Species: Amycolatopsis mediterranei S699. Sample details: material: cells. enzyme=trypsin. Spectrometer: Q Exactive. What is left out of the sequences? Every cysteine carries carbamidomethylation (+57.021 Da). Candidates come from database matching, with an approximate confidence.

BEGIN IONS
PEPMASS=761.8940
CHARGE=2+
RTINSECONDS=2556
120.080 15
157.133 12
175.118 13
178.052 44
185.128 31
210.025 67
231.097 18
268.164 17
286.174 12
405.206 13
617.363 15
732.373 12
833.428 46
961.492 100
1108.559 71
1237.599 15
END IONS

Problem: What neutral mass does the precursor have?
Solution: 1521.773 Da, which is the difference m/z − 1.00728 multiplied by 2.

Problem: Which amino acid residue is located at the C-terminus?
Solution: That is arginine (R).

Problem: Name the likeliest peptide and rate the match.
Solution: {"LATEFGATDIVTER": "99%"}

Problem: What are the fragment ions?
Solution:
- immonium F, 120.080
- a2, 157.133
- y1, 175.118
- b2, 185.128
- int(TE), 231.097
- b3-18, 268.164
- b3, 286.174
- y3, 405.206
- y5, 617.363
- y6, 732.373
- y7, 833.428
- y9, 961.492
- y10, 1108.559
- y11, 1237.599

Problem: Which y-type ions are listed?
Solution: y1, y3, y5, y6, y7, y9, y10 and y11.